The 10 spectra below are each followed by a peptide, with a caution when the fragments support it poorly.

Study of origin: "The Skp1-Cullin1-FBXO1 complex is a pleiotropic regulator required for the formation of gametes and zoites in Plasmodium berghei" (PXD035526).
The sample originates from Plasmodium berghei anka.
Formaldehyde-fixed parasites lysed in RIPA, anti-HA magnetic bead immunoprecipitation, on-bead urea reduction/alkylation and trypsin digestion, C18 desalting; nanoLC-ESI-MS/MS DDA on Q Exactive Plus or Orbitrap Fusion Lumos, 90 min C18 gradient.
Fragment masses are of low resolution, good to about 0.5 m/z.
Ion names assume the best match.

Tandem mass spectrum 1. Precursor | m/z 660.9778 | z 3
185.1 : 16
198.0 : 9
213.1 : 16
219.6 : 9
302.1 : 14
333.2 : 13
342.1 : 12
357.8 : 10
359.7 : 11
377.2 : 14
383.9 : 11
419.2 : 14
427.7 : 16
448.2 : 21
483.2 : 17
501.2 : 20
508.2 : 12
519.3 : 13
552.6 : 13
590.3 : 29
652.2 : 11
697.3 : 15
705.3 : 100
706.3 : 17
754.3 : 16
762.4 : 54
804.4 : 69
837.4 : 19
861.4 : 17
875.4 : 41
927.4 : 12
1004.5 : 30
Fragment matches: no assignments
Peptide candidates: unassigned

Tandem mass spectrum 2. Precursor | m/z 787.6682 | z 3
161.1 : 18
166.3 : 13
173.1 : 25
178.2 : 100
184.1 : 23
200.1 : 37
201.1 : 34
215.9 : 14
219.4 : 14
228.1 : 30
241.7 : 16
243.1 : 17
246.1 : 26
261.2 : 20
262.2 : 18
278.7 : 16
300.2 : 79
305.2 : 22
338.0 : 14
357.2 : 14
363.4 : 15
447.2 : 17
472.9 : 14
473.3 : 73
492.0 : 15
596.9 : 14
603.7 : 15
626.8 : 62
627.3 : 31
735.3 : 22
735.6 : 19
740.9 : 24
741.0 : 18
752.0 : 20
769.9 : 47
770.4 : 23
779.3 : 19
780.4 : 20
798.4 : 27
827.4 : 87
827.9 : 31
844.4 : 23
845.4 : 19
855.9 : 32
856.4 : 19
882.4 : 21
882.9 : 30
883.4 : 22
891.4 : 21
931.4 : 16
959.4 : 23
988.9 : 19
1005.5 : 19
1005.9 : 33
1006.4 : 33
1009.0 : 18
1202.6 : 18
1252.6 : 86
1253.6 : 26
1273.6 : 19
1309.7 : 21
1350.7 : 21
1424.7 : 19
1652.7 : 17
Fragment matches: no assignments
Peptide candidates: unknown

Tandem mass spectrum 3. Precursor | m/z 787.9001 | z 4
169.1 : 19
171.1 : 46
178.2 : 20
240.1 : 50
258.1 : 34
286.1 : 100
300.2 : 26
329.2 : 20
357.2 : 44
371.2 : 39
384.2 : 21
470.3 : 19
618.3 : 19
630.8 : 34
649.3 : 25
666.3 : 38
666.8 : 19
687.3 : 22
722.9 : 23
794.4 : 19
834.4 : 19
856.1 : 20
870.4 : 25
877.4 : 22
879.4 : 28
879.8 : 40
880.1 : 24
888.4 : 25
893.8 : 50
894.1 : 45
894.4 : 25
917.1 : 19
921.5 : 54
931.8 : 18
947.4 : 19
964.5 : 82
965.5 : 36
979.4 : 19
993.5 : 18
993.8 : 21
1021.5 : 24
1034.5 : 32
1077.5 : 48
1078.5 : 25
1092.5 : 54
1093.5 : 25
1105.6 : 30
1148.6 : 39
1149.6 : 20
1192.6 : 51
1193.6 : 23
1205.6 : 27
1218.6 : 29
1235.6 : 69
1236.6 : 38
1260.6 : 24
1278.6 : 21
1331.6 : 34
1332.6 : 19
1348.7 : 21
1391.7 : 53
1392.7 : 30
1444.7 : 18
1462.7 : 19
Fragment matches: no assignments
Peptide candidates: unknown

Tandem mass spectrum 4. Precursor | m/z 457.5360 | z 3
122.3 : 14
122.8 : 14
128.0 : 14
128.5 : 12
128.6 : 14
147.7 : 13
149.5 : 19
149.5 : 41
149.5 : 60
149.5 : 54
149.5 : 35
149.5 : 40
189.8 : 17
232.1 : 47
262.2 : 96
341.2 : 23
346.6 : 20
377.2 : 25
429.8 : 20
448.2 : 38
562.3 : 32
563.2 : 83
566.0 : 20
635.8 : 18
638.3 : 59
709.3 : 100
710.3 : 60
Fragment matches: no assignments
Peptide candidates: none found

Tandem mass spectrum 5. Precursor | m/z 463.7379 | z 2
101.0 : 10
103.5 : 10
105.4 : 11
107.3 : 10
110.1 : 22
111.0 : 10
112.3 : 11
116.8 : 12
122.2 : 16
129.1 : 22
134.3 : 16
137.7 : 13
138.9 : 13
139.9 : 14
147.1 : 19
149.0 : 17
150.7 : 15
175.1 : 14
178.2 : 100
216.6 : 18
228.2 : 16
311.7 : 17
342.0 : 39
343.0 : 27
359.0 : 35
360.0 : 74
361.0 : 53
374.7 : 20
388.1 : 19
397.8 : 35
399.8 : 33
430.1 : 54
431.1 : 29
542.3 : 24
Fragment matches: [(101.0, "a1"), (147.1, "y1"), (342.0, "y3-H2O or b7-H3PO4++"), (360.0, "y3"), (399.8, "y7++")]
Peptide candidates:
#1 KS[Phospho]ISAVNK, probability 0.65
#2 KSIS[Phospho]AVNK, probability 0.30
Same sequence; the site is what is uncertain.

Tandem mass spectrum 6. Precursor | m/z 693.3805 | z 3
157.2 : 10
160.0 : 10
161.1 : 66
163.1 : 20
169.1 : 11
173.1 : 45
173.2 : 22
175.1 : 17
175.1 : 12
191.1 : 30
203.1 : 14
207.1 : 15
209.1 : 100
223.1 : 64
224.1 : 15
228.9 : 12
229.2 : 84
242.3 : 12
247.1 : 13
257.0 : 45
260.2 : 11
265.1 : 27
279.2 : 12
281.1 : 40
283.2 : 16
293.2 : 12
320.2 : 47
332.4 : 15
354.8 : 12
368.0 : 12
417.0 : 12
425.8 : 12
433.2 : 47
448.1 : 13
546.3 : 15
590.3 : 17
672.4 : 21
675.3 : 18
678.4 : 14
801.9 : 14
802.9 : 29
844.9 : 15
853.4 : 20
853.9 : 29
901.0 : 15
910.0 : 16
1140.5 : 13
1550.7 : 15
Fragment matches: no assignments
Peptide candidates: none found

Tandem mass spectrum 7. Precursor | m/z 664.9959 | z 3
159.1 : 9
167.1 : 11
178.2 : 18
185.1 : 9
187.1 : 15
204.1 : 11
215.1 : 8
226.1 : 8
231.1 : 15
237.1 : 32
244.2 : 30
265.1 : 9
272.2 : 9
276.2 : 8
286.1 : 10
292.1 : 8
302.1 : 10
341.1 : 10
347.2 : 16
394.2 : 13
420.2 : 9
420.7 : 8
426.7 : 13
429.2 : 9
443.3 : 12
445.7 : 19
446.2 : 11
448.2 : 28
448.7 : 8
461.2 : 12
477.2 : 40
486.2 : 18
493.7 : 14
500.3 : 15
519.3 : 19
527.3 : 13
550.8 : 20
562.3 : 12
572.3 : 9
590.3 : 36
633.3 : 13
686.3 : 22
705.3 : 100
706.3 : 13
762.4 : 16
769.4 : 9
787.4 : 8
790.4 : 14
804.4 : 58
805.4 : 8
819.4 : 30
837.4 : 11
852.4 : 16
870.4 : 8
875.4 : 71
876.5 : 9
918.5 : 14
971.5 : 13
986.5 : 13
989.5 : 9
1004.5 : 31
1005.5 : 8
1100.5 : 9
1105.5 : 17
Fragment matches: no assignments
Peptide candidates: not identified

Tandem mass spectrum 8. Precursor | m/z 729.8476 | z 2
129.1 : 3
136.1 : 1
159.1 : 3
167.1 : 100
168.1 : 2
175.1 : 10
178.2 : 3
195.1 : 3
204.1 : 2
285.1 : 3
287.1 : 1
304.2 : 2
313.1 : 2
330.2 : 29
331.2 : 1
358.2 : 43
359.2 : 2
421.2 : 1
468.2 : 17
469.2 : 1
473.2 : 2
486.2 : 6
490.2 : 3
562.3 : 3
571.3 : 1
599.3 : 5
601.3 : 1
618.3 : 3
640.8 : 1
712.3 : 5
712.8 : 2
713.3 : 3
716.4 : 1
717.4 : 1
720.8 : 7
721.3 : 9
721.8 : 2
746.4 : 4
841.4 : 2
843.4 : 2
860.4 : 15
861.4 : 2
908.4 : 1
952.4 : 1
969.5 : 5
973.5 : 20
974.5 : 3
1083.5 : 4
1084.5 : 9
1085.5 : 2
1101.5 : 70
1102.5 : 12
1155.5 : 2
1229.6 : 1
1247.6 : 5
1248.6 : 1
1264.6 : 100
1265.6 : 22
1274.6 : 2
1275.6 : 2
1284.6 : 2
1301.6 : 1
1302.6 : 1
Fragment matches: [(175.1, "y1"), (285.1, "y2-H2O"), (313.1, "b3-NH3"), (330.2, "b3"), (468.2, "b4-H2O"), (486.2, "b4"), (599.3, "b5"), (713.3, "b6"), (720.8, "p-H2O++"), (746.4, "y5"), (843.4, "y6-NH3"), (860.4, "y6"), (861.4, "y6 13C"), (973.5, "y7"), (974.5, "y7 13C"), (1284.6, "b10")]
Peptide candidates:
#1 NNTRINSIY[Phospho]QR, probability 0.95
Elemental formula: C57H96N21O22P | Calculated monoisotopic mass: 1457.6776 Da | Precursor error: +2.1 ppm | Order taken from the database: N1-T3, S7-Q10

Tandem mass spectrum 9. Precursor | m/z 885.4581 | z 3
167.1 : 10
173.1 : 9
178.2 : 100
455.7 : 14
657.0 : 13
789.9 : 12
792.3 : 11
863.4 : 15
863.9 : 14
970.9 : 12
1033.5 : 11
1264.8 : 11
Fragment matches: no assignments
Peptide candidates: unknown

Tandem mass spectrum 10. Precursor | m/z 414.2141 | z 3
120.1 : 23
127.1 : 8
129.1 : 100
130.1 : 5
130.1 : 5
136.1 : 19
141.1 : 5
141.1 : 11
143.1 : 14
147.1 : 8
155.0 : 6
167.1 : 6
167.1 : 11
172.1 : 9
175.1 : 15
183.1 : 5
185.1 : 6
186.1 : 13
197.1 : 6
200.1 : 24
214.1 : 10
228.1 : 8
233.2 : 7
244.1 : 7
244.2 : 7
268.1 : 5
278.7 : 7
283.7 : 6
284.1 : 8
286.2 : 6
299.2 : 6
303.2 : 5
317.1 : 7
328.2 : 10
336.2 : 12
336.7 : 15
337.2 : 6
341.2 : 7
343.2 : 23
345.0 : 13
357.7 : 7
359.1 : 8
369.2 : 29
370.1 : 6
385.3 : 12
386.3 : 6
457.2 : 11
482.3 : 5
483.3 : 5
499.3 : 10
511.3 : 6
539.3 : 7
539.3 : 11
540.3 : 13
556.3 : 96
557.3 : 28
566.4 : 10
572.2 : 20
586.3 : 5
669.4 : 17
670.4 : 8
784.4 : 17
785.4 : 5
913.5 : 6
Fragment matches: [(129.1, "y1-H2O"), (147.1, "y1"), (244.1, "b2"), (328.2, "y2"), (343.2, "b6++ or y6-H3PO4++"), (457.2, "b8++"), (556.3, "y4"), (557.3, "y4 13C"), (572.2, "b5"), (669.4, "y5"), (670.4, "y5 13C"), (913.5, "b8")]
Peptide candidates:
#1 KN[Deamidated]ITNLIN[Deamidated]T[Phospho]K, probability 0.90
#2 KNITN[Deamidated]LIN[Deamidated]T[Phospho]K, probability 0.10
Same sequence; the site is what is uncertain.
Elemental formula: C50H90N13O21P | Calculated monoisotopic mass: 1239.6112 Da | Precursor error: +7.5 ppm | Order taken from the database: K1-N2, I3-N5, I7-N8